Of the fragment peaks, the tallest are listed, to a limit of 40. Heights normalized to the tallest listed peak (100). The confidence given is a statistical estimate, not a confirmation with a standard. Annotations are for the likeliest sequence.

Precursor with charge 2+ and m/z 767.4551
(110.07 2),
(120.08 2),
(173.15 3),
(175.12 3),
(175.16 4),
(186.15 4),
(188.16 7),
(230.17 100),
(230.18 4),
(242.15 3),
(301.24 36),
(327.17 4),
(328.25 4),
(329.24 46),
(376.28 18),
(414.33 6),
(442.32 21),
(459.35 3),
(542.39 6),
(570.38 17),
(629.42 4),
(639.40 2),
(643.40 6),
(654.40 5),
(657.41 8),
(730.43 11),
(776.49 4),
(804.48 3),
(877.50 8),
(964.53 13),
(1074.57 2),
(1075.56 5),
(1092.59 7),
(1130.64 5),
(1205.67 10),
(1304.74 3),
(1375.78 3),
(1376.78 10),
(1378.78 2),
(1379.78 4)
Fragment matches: 376.28 [y(1) +K(tmt)]; 1092.59 [y(7)]; 1205.67 [y(8) +I]; 329.24 [b(1) +(tmt)-V]; 442.32 [b(2) +I]; 570.38 [b(3) +Q]; 964.53 [b(6) +HC(cam)P]; 1075.56 [y(7)-NH3]; 301.24 [a(1)]; 414.33 [a(2)]; 542.39 [a(3)]; 242.15 [internal IQ]; 110.07 [Imm-H]; 230.17 [whole tag]
Peptide matches:
- (tmt)-VIQHC(cam)PPPK(tmt), 95%
Mods: a TMT 6/10/11-plex tag on the N-terminus, carbamidomethylation on C5 and a TMT 6/10/11-plex tag on K9; Monoisotopic mass: 1532.8903 Da; Error: +3.5 ppm; Cleavages seen: 5 of 8; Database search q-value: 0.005; Neutral mass: 1532.896 Da

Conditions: Sample origin: Sus scrofa domesticus. Experimental condition: material: lung tissue; tmt mix: control and hydrogen sulfide inhalation lung samples; fraction: fraction 4. Enzyme: trypsin. Data were collected with HCD fragmentation on Orbitrap Fusion Lumos.